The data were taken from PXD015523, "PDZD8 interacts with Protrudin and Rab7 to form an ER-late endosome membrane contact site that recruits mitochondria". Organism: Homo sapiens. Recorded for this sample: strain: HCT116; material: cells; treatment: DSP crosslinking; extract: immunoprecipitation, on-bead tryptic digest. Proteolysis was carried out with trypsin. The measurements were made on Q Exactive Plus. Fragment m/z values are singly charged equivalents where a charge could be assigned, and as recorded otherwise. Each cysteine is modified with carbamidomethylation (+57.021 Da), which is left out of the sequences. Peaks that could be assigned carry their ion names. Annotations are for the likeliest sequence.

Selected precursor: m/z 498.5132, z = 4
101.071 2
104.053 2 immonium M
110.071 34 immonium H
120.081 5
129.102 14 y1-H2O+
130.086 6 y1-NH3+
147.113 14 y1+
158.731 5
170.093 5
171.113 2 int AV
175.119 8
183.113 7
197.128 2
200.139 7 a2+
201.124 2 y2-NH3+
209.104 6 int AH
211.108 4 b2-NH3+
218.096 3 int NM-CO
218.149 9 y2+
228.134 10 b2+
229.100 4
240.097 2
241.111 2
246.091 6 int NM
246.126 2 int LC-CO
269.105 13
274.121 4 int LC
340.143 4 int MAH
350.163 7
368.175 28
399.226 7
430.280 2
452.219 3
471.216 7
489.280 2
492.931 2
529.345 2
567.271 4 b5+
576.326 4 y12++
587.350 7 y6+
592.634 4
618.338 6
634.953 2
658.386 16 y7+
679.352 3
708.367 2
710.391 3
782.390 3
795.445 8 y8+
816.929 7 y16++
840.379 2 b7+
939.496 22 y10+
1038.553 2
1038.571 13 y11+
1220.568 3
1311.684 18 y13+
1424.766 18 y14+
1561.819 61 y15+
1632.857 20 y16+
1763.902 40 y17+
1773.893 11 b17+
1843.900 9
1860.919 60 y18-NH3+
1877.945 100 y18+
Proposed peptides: {"INMAHLCIVGSHAVNGVAK": "99%"}
Elemental formula: C85H143N27O24S2 | Calculated monoisotopic mass: 1990.0241 Da | Precursor error: -0.2 ppm | Intensity explained: 78% | Backbone bonds with an ion: 14 of 18 | Protein: Glycogen phosphorylase, liver form (PYGL, P06737) | Location: 440-458 | Species: Homo sapiens | Measured neutral mass: 1990.024 Da | Order not shown by the fragments: G10-S11, V14-V17